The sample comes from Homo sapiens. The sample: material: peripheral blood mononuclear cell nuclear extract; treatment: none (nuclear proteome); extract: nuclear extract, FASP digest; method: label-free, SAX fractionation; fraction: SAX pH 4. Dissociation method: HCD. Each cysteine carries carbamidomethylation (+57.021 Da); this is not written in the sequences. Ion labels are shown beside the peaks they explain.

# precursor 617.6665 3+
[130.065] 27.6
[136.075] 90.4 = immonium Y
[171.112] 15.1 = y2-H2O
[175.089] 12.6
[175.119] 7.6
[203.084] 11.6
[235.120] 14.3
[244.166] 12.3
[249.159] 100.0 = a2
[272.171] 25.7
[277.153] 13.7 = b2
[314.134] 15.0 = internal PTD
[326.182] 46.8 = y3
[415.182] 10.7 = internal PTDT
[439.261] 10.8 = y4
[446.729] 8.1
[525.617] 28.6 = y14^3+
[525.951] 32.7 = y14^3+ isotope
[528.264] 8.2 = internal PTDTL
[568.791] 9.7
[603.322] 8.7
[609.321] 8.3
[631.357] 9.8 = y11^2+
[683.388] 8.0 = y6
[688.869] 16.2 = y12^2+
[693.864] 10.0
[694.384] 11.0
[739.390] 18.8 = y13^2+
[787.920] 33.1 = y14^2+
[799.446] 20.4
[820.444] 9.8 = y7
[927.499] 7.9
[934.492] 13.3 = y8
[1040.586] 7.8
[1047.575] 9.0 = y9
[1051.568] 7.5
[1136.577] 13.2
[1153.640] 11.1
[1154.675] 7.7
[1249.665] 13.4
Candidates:
1. YLPTDTLLNHMLIHGL: 99%
Chemical formula: C85H135N21O23S | Theoretical neutral mass: 1849.9760 Da | Error: +0.9 ppm | Share of listed intensity explained: 66% | Backbone bonds with an ion: 10 of 15 | Source protein: Activity-dependent neuroprotector homeobox protein (ADNP, Q9H2P0) | Organism: Homo sapiens | Observed mass: 1849.978 Da